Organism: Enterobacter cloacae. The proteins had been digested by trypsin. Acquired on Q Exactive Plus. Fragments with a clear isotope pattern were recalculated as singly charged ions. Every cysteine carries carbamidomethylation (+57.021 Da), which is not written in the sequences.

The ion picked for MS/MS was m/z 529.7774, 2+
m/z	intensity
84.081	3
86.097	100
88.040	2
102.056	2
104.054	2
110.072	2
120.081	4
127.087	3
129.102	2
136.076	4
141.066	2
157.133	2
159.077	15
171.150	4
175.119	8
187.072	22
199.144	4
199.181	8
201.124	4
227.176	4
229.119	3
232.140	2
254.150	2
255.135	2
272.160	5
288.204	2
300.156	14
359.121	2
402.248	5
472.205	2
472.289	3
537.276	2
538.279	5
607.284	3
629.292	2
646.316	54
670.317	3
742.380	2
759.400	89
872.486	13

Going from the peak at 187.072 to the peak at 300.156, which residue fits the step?
The spacing of 113.084 matches leucine or isoleucine (L/I), whose residue mass is 113.084.

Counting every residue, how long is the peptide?
It has 9 residues.

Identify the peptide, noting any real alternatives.
DAILDENIR, 99%

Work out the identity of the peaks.
175.119 (y1 +R), 288.204 (y2 +I), 402.248 (y3 +N), 646.316 (y5 +DE), 759.400 (y6 +L), 872.486 (y7 +I), 187.072 (b2 +DA), 300.156 (b3 +I), 629.292 (y5-NH3), 742.380 (y6-NH3), 88.040 (a1), 159.077 (a2), 272.160 (a3), 199.181 (internal-IL-CO), 201.124 (internal-LD-CO), 227.176 (internal-IL), 229.119 (internal-LD), 359.121 (internal-DEN), 472.205 (internal-LDEN), 86.097 (L/I immonium), 102.056 (E immonium)